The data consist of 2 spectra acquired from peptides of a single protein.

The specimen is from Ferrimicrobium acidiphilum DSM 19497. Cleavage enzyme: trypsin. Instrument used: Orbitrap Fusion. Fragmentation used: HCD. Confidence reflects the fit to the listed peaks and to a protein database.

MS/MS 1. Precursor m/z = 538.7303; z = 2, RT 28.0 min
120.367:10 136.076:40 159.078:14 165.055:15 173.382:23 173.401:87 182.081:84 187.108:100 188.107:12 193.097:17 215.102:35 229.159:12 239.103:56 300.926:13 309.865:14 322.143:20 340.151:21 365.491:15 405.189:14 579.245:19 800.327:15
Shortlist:
- DVSNYGTTGY - firm
Assigned peaks: 182.081 y1, 239.103 y2, 340.151 y3, 215.102 b2, 579.245 b5, 322.143 y3-H2O, 187.108 a2, 159.078 internal GT, 136.076 Imm-Y

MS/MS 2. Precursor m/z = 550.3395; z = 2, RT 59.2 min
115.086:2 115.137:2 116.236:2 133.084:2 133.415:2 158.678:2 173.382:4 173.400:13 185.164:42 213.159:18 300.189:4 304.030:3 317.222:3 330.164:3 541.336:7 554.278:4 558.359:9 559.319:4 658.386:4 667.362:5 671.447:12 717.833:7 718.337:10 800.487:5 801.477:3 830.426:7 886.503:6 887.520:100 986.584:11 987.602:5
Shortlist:
- IVSELGAIGIK - firm
Assigned peaks: 317.222 y3, 558.359 y6, 671.447 y7, 800.487 y8, 887.520 y9, 986.584 y10, 213.159 b2, 300.189 b3, 185.164 a2, 541.336 precursor-H2O++, 330.164 internal SEL

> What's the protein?
Heme-binding protein A (hbpA, A0A0D8FTQ9).

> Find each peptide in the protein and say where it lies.
IVSELGAIGIK (380-390), DVSNYGTTGY (423-432).

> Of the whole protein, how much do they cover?
A total of 21 of 525 residues (4%).